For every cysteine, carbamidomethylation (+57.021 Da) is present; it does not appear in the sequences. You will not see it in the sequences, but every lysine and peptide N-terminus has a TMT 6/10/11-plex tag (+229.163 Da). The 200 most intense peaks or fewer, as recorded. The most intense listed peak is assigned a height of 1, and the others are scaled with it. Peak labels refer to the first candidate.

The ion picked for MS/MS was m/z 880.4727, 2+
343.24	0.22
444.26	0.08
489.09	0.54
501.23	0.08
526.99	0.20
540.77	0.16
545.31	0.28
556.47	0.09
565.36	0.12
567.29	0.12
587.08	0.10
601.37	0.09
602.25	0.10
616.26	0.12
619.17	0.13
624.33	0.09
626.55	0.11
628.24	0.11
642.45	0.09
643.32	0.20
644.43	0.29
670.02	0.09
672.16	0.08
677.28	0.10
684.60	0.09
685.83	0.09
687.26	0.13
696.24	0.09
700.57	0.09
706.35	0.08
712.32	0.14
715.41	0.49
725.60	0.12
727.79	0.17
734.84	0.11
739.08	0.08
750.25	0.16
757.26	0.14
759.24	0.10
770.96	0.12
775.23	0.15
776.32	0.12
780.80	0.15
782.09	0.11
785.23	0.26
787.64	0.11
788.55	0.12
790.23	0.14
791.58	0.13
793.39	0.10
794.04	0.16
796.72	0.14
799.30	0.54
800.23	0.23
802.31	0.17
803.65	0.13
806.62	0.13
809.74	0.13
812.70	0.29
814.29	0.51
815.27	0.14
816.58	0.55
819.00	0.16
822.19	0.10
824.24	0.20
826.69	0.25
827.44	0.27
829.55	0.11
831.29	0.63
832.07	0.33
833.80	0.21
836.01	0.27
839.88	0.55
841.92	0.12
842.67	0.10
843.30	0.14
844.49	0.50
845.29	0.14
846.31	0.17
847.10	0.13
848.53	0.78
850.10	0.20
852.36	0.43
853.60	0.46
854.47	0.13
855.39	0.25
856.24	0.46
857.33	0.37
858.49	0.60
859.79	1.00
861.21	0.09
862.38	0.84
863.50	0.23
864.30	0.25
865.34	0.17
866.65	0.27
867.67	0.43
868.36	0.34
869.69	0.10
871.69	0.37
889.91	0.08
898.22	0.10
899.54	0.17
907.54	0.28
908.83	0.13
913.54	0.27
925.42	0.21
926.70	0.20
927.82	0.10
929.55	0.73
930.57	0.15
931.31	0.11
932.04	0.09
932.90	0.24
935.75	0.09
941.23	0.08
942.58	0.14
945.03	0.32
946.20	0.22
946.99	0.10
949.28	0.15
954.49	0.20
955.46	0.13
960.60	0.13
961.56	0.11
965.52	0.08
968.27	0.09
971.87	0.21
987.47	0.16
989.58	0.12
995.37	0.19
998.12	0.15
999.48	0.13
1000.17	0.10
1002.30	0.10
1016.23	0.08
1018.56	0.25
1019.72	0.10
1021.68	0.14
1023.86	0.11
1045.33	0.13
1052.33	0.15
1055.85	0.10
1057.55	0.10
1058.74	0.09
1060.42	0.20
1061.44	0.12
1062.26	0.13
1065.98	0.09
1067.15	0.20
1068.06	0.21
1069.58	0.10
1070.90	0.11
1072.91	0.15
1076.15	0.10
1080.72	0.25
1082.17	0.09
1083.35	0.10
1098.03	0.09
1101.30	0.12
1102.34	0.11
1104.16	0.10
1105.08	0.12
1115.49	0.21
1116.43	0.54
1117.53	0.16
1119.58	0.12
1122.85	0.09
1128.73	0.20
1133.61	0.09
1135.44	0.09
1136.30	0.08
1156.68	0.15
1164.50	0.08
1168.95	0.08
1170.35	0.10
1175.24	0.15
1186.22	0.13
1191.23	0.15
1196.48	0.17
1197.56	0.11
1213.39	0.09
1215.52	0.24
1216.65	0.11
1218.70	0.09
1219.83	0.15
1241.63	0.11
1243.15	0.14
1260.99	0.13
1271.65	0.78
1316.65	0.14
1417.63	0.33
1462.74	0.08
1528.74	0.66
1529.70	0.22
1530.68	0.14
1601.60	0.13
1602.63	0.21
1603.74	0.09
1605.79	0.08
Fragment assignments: 489.09: y5, 831.29: y8 +QVD, 1045.33: y10 +VD, 1116.43: y11 +A, 1215.52: y12 +V, 1316.65: y13 +T, 1417.63: y14 +T, 343.24: b1 +L, 444.26: b2 +T, 545.31: b3 +T, 644.43: b4 +V, 715.41: b5 +A, 929.55: b7 +VD, 1057.55: b8 +Q, 1156.68: b9 +V, 1271.65: b10 +D, 1528.74: b13 +AAD, 814.29: y8-NH3 or b6, 871.69: parent-H2O^2+, 930.57: b7 13C, 1117.53: y11 13C, 1216.65: y12 13C, 1529.70: b13 13C
Putative peptide: LTTVAVDQVDAADGR (99%)
Calculated mass: 1758.9315 Da | Error: -0.4 ppm | Intensity explained: 20% | Protein's organism: Mus musculus

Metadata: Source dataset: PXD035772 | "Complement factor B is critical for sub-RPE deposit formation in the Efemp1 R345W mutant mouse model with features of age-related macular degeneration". Source organism: Mus musculus. The peptides come from proteins digested with trypsin. Acquisition: CID on Orbitrap Fusion Lumos. Expect fragment mass errors of up to 0.5 m/z.